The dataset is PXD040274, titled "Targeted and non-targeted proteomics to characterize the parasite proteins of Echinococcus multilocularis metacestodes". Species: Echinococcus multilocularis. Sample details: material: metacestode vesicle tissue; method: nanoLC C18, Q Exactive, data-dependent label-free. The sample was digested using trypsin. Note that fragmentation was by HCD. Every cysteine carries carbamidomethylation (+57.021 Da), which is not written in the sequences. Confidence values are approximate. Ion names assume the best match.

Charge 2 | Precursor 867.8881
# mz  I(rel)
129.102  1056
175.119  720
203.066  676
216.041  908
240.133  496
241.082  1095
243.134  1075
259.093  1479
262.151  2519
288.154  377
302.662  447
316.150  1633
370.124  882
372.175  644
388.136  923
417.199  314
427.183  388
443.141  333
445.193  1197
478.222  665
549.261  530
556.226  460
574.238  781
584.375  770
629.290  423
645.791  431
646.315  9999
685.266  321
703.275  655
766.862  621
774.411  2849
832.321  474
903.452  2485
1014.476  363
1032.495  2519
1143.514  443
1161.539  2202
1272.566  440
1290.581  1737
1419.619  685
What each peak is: 175.12: y_1+ | 262.15: y_2+ | 478.22: y_4+ | 549.26: y_5+ | 646.32: y_6+ | 774.41: y_7+ | 903.45: y_8+ | 1032.50: y_9+ | 1161.54: y_10+ | 1290.58: y_11+ | 645.79: y_11++ | 1419.62: y_12+ | 766.86: y_13++ | 203.07: b_2+ | 316.15: b_3+ | 445.19: b_4+ | 574.24: b_5+ | 703.28: b_6+ | 832.32: b_7+ | 1014.48: y_9-H2O+ | 1272.57: y_11-H2O+ | 427.18: b_4-H2O+ | 556.23: b_5-H2O+ | 685.27: b_6-H2O+ | 288.15: a_3+ | 417.20: a_4+ | 241.08: int EE-H2O | 243.13: int LE | 259.09: int EE | 370.12: int EEE-H2O | 372.18: int LEE | 388.14: int EEE
Top candidate: SDLEEEEEKPASESR
Certainty: 99%
Monoisotopic mass: 1733.7592 Da
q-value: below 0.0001
From protein: Eukaryotic translation elongation factor 1 (EmuJ_000113800, A0A087VYS3)
Location: 247-261
Neutral mass: 1733.762 Da
Stretches of unproven order: S1-D2, S12-E13